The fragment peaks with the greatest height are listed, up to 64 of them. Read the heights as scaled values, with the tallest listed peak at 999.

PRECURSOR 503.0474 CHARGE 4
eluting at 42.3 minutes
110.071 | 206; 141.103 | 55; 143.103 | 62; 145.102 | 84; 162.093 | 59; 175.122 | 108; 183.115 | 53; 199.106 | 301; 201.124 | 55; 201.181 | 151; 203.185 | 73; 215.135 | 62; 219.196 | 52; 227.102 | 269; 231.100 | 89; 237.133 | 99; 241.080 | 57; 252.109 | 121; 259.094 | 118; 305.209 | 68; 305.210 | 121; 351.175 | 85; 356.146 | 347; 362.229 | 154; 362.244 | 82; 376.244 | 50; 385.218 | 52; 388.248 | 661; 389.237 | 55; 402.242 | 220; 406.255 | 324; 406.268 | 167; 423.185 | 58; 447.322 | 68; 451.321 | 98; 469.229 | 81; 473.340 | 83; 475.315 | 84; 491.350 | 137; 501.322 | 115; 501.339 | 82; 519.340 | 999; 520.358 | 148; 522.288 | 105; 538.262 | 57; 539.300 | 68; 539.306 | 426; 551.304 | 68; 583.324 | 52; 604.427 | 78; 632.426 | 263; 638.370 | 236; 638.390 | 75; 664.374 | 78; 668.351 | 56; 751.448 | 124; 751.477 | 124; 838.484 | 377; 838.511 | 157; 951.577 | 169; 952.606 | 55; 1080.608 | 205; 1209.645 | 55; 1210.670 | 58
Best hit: (itraq8)-TLIAPEELSLVHNLR (confidence 99%)
Chemical formula: C83[13C]7H153N24[15N]O26
Error: -0.9 ppm
Share of listed intensity explained: 60%
Bonds covered: 12 of 14
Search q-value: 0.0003
Protein's organism: Mus musculus
Neutral mass: 2008.160 Da
Order not shown by the fragments: A4-P5, N13-L14
Fragment assignments: 519.340 is b2, 539.306 is y4, 838.484 is y7, 356.146 is PEE internal, 406.255 is b1, 199.106 is PE-CO internal, 227.102 is PE internal, 632.426 is b3, 638.370 is y5, 402.242 is y3, 110.071 is Imm-H, 1080.608 is y9, 951.577 is y8, 491.350 is a2, 751.448 is y6, 252.109 is HN internal, 305.210 is whole tag, 175.122 is y1, 522.288 is y4-NH3, 237.133 is VH internal, 351.175 is VHN internal, 501.339 is b2-H2O, 469.229 is PEEL internal, 604.427 is a3, 1209.645 is y10, 385.218 is y3-NH3

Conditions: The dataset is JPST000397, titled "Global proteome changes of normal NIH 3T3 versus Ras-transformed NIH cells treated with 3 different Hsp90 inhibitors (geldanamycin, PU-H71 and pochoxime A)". Sample origin: Mus musculus. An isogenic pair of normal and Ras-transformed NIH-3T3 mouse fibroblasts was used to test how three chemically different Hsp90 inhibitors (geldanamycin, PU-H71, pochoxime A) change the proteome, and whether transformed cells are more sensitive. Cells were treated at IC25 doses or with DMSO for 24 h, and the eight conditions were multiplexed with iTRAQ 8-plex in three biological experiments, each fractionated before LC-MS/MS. The sample: material: cultured fibroblast cells; time: 24 h treatment; medium: DMEM with 10% fetal bovine serum; mixed in run: normal NIH-3T3 and Ras-transformed NIH-3T3 cells treated with vehicle (DMSO), geldanamycin, PU-H71 or pochoxime A. Digestion was done with trypsin. MS used: TripleTOF 5600.